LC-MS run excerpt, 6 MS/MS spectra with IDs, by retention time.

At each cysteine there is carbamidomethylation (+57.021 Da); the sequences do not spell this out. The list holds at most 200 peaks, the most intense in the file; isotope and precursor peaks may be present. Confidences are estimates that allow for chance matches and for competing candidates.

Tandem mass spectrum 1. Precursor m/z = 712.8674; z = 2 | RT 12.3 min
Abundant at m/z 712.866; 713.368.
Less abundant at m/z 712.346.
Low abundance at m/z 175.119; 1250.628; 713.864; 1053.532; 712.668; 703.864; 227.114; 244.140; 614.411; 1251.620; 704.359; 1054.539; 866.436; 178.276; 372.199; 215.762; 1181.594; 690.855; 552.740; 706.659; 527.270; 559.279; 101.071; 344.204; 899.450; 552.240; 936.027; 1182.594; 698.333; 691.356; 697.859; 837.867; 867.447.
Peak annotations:
- y1 +R, 175.119
- y5, 559.279
- y9, 899.450
- y11 +PG, 1053.532
- y11²⁺, 527.270
- y12 +Q, 1181.594
- b2 +SR, 244.140
- b3 +Q, 372.199
- b9, 866.436
- b13, 1250.628
- b2-NH3, 227.114
- a3, 344.204
- p-H2O²⁺, 703.864
- p²⁺, 712.866
- imm. Q, 101.071
- p-H2O²⁺ iso1, 704.359
- p²⁺ iso1, 713.368
- p²⁺ iso2, 713.864
- b9 iso1, 867.447
- y11 iso1, 1054.539
- y12 iso1, 1182.594
Suggested sequence: SRQPGPATAPTADR (0.90)
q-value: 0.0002
Source protein: EF-hand domain-containing protein (FRAAL2455, Q0RMZ2)

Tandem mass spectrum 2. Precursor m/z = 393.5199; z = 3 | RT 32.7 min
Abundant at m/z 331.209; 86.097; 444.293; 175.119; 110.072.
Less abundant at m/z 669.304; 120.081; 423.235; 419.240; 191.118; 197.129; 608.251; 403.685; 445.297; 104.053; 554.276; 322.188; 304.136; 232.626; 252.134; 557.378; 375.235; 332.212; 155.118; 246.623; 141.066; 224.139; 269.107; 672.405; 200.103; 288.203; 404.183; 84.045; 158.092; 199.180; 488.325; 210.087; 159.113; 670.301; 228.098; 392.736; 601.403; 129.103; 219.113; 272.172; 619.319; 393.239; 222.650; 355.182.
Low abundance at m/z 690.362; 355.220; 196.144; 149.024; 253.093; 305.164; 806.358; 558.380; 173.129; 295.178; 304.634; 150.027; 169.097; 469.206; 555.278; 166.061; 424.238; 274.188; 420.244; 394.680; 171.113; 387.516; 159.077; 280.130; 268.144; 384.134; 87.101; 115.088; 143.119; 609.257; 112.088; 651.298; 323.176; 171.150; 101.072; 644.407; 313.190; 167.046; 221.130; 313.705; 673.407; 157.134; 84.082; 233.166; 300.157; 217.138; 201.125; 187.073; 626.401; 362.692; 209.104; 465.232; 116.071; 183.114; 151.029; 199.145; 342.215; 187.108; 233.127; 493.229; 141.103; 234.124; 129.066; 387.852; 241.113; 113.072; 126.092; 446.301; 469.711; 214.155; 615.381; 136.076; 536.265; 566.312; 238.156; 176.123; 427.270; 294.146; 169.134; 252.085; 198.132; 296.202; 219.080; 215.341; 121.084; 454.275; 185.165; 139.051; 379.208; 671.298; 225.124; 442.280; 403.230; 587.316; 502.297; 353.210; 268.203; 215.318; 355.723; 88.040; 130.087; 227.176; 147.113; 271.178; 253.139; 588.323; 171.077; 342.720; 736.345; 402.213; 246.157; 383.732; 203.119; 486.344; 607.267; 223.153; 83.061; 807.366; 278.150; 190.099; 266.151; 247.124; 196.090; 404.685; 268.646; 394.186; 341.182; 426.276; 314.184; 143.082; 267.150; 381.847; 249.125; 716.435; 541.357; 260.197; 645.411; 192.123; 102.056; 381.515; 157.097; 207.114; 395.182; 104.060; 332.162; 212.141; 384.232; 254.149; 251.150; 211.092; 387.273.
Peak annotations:
- y1 +R, 175.119
- y2 +F, 322.188
- y3 +T, 423.235
- y4 +M, 554.276
- y5 +D, 669.304
- y6 +H, 806.358
- y6²⁺, 403.685
- y7²⁺ +M, 469.206
- y1-NH3, 158.092
- y2-NH3, 305.164
- y3-H2O²⁺, 203.119
- y4-H2O, 536.265
- y5-H2O, 651.298
- b2-H2O, 224.139
- b2-NH3, 225.124
- b3-H2O, 355.182
- b4-H2O²⁺, 246.623
- b5-H2O, 607.267
- b5-NH3, 608.251
- b5-H2O²⁺, 304.136
- a1, 101.072
- a2, 214.155
- p-H2O³⁺, 387.516
- internal TF-CO, 221.130
- internal MH-CO, 241.113
- internal TF, 249.125
- internal HD, 253.093
- internal MH, 269.107
- internal MHD, 384.134
- imm. Q-NH3, 84.045
- imm. L/I, 86.097
- imm. D, 88.040
- imm. M, 104.053
- imm. H, 110.072
- imm. R-NH3, 112.088
- imm. F, 120.081
- imm. L/I iso1, 87.101
- imm. F iso1, 121.084
- y1 iso1, 176.123
- b4-H2O²⁺ iso1, 247.124
- p-H2O³⁺ iso1, 387.852
- y6²⁺ iso1, 404.183
- y6²⁺ iso2, 404.685
- y3 iso1, 424.238
- y7²⁺ iso1, 469.711
- y4 iso1, 555.278
- b5-NH3 iso1, 609.257
- y6 iso1, 807.366
Suggested sequence: QLMHDMTFR (0.99)
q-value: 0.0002

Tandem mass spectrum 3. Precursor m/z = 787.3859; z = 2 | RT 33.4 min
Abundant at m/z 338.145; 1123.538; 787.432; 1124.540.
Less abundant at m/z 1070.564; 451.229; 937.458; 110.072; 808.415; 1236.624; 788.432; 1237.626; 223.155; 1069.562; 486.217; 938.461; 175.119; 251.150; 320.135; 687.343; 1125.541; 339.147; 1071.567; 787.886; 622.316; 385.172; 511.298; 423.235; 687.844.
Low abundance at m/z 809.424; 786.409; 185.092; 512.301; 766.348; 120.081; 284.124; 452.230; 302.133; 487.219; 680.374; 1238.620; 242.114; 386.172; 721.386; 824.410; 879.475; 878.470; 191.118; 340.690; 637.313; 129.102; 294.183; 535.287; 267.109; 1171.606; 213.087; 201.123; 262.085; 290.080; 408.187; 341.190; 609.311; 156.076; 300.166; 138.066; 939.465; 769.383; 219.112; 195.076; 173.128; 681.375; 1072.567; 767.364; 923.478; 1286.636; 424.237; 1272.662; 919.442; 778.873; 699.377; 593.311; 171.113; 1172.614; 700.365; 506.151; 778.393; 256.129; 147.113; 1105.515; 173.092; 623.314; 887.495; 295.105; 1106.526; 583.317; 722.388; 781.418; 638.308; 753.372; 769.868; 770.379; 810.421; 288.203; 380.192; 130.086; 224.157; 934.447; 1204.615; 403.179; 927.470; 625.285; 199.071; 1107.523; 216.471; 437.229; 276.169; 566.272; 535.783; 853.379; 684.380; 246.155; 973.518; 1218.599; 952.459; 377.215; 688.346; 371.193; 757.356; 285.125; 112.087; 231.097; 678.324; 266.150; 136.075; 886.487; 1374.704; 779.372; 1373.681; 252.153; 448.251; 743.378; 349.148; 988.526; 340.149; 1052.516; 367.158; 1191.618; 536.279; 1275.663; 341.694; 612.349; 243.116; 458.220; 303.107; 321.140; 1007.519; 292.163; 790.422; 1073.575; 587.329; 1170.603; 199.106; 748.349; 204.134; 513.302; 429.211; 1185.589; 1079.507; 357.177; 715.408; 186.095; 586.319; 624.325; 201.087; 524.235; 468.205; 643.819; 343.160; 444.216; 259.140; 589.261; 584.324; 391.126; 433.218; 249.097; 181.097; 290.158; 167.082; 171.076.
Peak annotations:
- y1 +R, 175.119
- y2 +T, 276.169
- y3 +T, 377.215
- y4 +A, 448.251
- y5 +S, 535.287
- y6 +S, 622.316
- y7 +V, 721.386
- y8 +S, 808.415
- y9 +E, 937.458
- y10 +W, 1123.538
- y11 +I, 1236.624
- y12 +H, 1373.681
- y12²⁺, 687.343
- b2 +AE, 201.087
- b3 +H, 338.145
- b4 +I, 451.229
- b5 +W, 637.313
- b6 +E, 766.348
- b7 +S, 853.379
- b8 +V, 952.459
- y2-NH3, 259.140
- y9-H2O, 919.442
- y10-H2O, 1105.515
- y11-H2O, 1218.599
- b3-H2O, 320.135
- b4-H2O, 433.218
- b6-H2O, 748.349
- b8-H2O, 934.447
- a2, 173.092
- a4, 423.235
- a5, 609.311
- p-NH3²⁺, 778.873
- internal HI-CO, 223.155
- internal EH-H2O, 249.097
- internal HI, 251.150
- internal EH, 267.109
- internal EHI, 380.192
- internal IWE, 429.211
- internal HIW, 437.229
- internal EHIW, 566.272
- imm. H, 110.072
- imm. R-NH3, 112.087
- internal HI-CO iso1, 224.157
- internal HI iso1, 252.153
- b3-H2O iso1, 321.140
- b3 iso1, 339.147
- b3 iso2, 340.149
- a4 iso1, 424.237
- b4 iso1, 452.230
- y6 iso1, 623.314
- y12²⁺ iso1, 687.844
- y12²⁺ iso2, 688.346
- y7 iso1, 722.388
- p-NH3²⁺ iso1, 779.372
- y8 iso1, 809.424
- y8 iso2, 810.421
- y9 iso1, 938.461
- y9 iso2, 939.465
- y10-H2O iso1, 1106.526
- y10-H2O iso2, 1107.523
- y10 iso1, 1124.540
- y10 iso2, 1125.541
- y11 iso1, 1237.626
- y11 iso2, 1238.620
Suggested sequence: AEHIWESVSSATTR (0.99)
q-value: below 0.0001
Source protein: Pup--protein ligase (pafA, Q0RLT2)

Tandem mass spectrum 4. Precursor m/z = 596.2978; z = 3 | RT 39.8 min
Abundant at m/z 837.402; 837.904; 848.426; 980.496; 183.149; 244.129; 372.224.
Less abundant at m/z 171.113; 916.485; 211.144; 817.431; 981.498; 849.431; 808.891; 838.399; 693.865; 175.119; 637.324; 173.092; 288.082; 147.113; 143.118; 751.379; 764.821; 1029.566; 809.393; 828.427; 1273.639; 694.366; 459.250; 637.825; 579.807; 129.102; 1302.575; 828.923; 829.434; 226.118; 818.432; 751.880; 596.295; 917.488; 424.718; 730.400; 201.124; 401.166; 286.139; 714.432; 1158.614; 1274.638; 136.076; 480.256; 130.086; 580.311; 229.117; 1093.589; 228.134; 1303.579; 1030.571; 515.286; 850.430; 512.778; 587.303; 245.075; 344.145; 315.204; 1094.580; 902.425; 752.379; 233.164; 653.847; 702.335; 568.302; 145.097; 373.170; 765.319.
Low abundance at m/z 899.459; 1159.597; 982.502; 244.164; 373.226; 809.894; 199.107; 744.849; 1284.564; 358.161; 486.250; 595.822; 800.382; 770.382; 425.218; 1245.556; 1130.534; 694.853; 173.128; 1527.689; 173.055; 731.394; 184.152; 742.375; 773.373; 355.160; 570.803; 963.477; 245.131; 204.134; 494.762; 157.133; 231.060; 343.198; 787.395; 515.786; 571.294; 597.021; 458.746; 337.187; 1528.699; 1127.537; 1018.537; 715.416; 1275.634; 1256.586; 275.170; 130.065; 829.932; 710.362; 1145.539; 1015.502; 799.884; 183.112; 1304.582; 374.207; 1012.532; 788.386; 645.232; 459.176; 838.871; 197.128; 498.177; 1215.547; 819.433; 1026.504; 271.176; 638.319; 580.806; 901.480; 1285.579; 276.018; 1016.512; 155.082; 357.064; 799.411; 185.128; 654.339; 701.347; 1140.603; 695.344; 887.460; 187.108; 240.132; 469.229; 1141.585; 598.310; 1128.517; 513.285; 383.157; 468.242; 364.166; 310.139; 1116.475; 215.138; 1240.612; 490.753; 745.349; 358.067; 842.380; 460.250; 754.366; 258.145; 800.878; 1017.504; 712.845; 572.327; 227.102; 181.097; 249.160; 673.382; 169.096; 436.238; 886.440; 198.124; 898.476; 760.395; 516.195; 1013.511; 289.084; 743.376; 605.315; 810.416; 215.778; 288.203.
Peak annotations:
- y1 +K, 147.113
- y2 +Q, 275.170
- y3 +P, 372.224
- y6 +RVS, 714.432
- y8 +SD, 916.485
- y8²⁺, 458.746
- y9 +L, 1029.566
- y9²⁺, 515.286
- y10 +E, 1158.614
- y10²⁺, 579.807
- y11 +D, 1273.639
- y11²⁺, 637.324
- y12²⁺ +L, 693.865
- y13²⁺ +D, 751.379
- y14²⁺ +D, 808.891
- y15²⁺ +G, 837.402
- b2 +LG, 171.113
- b3 +D, 286.139
- b4 +D, 401.166
- y1-H2O, 129.102
- y1-NH3, 130.086
- y8-H2O, 898.476
- y8-NH3, 899.459
- y10-H2O, 1140.603
- y10-NH3, 1141.585
- y10-H2O²⁺, 570.803
- y10-NH3²⁺, 571.294
- y13-H2O²⁺, 742.375
- y14-H2O²⁺, 799.884
- y14-NH3²⁺, 800.382
- b4-H2O, 383.157
- a2, 143.118
- a3, 258.145
- a4, 373.170
- p³⁺, 596.295
- internal GDD, 288.082
- internal DDL, 344.145
- internal LDE, 358.161
- internal GDD iso1, 289.084
- y3 iso1, 373.226
- y9²⁺ iso1, 515.786
- y10²⁺ iso1, 580.311
- y11²⁺ iso1, 637.825
- y12²⁺ iso1, 694.366
- y13²⁺ iso1, 751.880
- y13²⁺ iso2, 752.379
- y14-NH3²⁺ iso1, 800.878
- y14²⁺ iso1, 809.393
- y14²⁺ iso2, 809.894
- y15²⁺ iso1, 837.904
- y15²⁺ iso2, 838.399
- y8 iso1, 917.488
- y9 iso1, 1030.571
- y11 iso1, 1274.638
- y11 iso2, 1275.634
Suggested sequence: LGDDLDELSDRVSPQK (0.99)
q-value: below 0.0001
Source protein: DUF3618 domain-containing protein (FRAAL0499, Q0RTC7)
Looks chimeric with: TAAVPGVDGFTR, 2+, precursor 595.81. Ions: b2 173.092, y1 175.119, b3 244.129, b4 343.198, y4 480.256, y8 848.426, y10 1018.537

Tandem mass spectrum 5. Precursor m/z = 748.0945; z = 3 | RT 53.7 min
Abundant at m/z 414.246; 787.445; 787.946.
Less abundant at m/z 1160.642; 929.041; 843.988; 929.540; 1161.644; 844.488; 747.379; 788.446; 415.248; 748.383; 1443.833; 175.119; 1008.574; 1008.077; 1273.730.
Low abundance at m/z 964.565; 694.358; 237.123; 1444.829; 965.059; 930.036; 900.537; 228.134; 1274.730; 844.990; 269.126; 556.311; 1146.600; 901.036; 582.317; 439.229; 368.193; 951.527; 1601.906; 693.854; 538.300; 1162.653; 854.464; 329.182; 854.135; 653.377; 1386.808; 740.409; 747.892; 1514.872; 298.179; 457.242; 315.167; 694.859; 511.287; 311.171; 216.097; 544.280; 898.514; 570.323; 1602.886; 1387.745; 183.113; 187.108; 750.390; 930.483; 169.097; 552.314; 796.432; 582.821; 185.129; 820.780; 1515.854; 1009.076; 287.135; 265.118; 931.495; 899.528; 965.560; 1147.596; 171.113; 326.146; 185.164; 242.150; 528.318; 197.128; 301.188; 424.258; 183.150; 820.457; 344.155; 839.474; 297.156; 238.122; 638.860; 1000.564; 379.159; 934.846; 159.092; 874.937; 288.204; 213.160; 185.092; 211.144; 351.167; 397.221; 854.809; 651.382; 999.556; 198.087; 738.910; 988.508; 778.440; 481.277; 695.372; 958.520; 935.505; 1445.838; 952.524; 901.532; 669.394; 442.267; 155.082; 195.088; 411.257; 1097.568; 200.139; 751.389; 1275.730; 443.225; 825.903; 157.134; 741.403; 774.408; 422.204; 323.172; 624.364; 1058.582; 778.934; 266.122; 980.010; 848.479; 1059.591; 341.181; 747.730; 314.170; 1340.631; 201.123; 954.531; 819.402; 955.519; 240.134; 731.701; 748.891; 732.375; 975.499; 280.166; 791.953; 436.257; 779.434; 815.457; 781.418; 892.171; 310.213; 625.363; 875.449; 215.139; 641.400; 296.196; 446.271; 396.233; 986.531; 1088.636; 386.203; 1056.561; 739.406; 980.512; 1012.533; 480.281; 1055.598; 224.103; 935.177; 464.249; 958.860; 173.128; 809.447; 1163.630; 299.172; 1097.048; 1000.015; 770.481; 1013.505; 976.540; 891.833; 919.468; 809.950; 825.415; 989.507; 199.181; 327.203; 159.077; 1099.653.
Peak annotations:
- y1 +R, 175.119
- y4 +PAA, 414.246
- y8, 796.432
- y12, 1163.630
- y12²⁺, 582.317
- y13²⁺ +L, 638.860
- y16²⁺ +PSL, 787.445
- y17²⁺ +L, 843.988
- y18²⁺ +L, 900.537
- y19²⁺ +G, 929.041
- y20²⁺ +A, 964.565
- y21²⁺ +S, 1008.077
- b3 +GAV, 228.134
- b4 +S, 315.167
- b5 +A, 386.203
- b6 +G, 443.225
- b7 +L, 556.311
- b8 +L, 669.394
- y4-H2O, 396.233
- y4-NH3, 397.221
- y12-NH3, 1146.600
- y16-H2O²⁺, 778.440
- y21-NH3²⁺, 999.556
- b4-H2O, 297.156
- b5-H2O, 368.193
- b7-H2O, 538.300
- b8-H2O, 651.382
- a3, 200.139
- a7, 528.318
- a8, 641.400
- internal PG, 155.082
- internal SA, 159.077
- internal PA, 169.097
- internal AV, 171.113
- internal SL-CO, 173.128
- internal SL-H2O, 183.113
- internal LP-CO, 183.150
- internal PS, 185.092
- internal VS, 187.108
- internal PV, 197.128
- internal SAG-H2O, 198.087
- internal SL, 201.123
- internal LP, 211.144
- internal SAG, 216.097
- internal PAA, 240.134
- internal AGL, 242.150
- internal LPS-H2O, 280.166
- internal LPS, 298.179
- internal AVSA, 329.182
- y4 iso1, 415.248
- y12²⁺ iso1, 582.821
- y16²⁺ iso1, 787.946
- y16²⁺ iso2, 788.446
- y17²⁺ iso1, 844.488
- y17²⁺ iso2, 844.990
- y18²⁺ iso1, 901.036
- y18²⁺ iso2, 901.532
- y19²⁺ iso1, 929.540
- y19²⁺ iso2, 930.036
- y20²⁺ iso1, 965.059
- y20²⁺ iso2, 965.560
- y21²⁺ iso1, 1008.574
- y21²⁺ iso2, 1009.076
- y12-NH3 iso1, 1147.596
Suggested sequence: GAVSAGLLPSLLPGGRPVADPAAR (0.99)
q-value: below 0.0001
Source protein: NADH-quinone oxidoreductase (nuoG, Q0RRW2)

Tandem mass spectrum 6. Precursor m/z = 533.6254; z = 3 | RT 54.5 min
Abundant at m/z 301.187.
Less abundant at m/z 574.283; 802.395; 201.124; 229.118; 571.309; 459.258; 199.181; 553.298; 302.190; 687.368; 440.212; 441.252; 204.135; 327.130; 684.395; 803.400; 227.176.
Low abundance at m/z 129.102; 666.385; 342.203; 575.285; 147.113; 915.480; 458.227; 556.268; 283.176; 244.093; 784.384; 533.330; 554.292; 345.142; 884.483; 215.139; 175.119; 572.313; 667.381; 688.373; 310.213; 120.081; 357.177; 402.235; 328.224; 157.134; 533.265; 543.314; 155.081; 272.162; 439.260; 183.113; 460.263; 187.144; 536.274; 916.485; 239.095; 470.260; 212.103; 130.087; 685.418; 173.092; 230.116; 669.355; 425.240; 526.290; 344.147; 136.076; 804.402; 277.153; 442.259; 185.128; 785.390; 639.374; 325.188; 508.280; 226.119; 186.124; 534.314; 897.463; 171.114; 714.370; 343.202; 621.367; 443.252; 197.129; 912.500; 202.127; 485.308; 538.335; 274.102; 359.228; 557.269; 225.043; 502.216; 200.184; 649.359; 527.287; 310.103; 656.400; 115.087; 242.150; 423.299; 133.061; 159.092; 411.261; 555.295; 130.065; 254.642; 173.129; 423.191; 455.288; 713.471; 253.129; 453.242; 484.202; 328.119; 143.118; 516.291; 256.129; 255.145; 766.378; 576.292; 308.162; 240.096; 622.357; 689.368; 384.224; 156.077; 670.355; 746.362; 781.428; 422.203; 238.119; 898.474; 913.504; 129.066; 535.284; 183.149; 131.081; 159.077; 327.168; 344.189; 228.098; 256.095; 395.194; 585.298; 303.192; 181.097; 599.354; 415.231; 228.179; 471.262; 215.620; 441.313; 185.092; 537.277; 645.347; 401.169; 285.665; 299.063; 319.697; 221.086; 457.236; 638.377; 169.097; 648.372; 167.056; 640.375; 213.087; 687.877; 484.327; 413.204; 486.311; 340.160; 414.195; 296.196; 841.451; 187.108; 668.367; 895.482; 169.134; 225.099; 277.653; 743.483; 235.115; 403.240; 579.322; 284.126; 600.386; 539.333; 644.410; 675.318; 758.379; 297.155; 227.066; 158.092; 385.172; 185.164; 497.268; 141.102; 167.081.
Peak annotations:
- y1 +K, 147.113
- y2 +G, 204.135
- y3 +P, 301.187
- y4 +T, 402.235
- y5 +G, 459.258
- y6 +D, 574.283
- y7 +L, 687.368
- y7²⁺, 344.189
- y8 +D, 802.395
- y9 +I, 915.480
- b2 +LL, 227.176
- b3 +D, 342.203
- b4 +Q, 470.260
- b5 +T, 571.309
- b6 +L, 684.395
- b8 +ID, 912.500
- y1-H2O, 129.102
- y1-NH3, 130.087
- y2-H2O, 186.124
- y2-NH3, 187.108
- y3-H2O, 283.176
- y4-H2O, 384.224
- y6-H2O, 556.268
- y7-H2O, 669.355
- y8-H2O, 784.384
- y9-H2O, 897.463
- b5-H2O, 553.298
- b6-H2O, 666.385
- b8-NH3, 895.482
- a2, 199.181
- a5, 543.314
- a6, 656.400
- internal GT-CO, 131.081
- internal PG, 155.081
- internal GT, 159.077
- internal TL-CO, 187.144
- internal TL-H2O, 197.129
- internal LD-CO, 201.124
- internal QT-H2O, 212.103
- internal TL, 215.139
- internal LD, 229.118
- internal QT, 230.116
- internal GTP-H2O, 238.119
- internal DQ, 244.093
- internal DGT-H2O, 256.095
- internal GTP, 256.129
- internal DGT, 274.102
- internal TLI-H2O, 310.213
- internal DQT-H2O, 327.130
- internal TLI, 328.224
- internal DLD, 344.147
- internal DQT, 345.142
- internal LDQ, 357.177
- internal DLDG, 401.169
- internal TLID, 443.252
- internal LIDL, 455.288
- internal LDQT, 458.227
- a2 iso1, 200.184
- internal LD-CO iso1, 202.127
- b2 iso1, 228.179
- y3 iso1, 302.190
- y3 iso2, 303.192
- y4 iso1, 403.240
- y5 iso1, 460.263
- b4 iso1, 471.262
- y6-H2O iso1, 557.269
- b5 iso1, 572.313
- y6 iso1, 575.285
- y6 iso2, 576.292
- y7-H2O iso1, 670.355
- y7 iso1, 688.373
- y8-H2O iso1, 785.390
- y8 iso1, 803.400
- y8 iso2, 804.402
- y9-H2O iso1, 898.474
- b8 iso1, 913.504
- y9 iso1, 916.485
Suggested sequence: LLDQTLIDLDGTPGK (0.99)
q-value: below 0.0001
Source protein: Enolase (eno, Q0RCG8)

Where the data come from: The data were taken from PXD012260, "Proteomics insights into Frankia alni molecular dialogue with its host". The sample was obtained from Frankia alni ACN14a. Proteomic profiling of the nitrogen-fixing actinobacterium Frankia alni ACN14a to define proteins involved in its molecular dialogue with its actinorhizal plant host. Recorded for this sample: strain: ACN14a. Peptides were produced with trypsin as the protease. Instrument used: Q Exactive.